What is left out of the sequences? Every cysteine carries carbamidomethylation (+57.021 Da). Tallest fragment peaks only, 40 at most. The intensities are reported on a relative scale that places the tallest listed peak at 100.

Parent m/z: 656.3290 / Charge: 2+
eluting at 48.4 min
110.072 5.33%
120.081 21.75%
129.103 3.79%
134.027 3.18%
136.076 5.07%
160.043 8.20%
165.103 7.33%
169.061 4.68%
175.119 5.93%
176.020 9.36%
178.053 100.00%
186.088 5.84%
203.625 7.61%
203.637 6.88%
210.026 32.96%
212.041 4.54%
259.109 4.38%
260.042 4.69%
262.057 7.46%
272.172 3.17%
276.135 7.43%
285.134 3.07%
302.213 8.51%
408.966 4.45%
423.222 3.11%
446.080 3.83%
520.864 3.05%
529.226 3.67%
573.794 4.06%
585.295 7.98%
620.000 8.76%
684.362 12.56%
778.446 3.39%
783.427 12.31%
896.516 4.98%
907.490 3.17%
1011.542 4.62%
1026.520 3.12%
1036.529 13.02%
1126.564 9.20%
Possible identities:
  GQDDLVVCLHR (0.99)
Theoretical neutral mass: 1310.6401 Da | Bond coverage: 7 of 10 | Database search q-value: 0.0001 | Protein match: Unconventional myosin-Ig (MYO1G, B0I1T2) | Protein positions: 935-945 | Observed mass: 1310.643 Da
Peak labels:
  175.119 y1
  585.295 y4
  684.362 y5
  783.427 y6
  896.516 y7
  1011.542 y8
  1126.564 y9
  186.088 b2
  529.226 b5
  169.061 b2-NH3
  110.072 Imm-H

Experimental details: The origin of the sample is Homo sapiens. Sample details: strain: NB4; material: cells; extract: neutravidin pulldown of biotinylated proteins; method: BioID, label-free DDA, Q Exactive HF-X. The digest was prepared with trypsin. Ion dissociation was performed by HCD.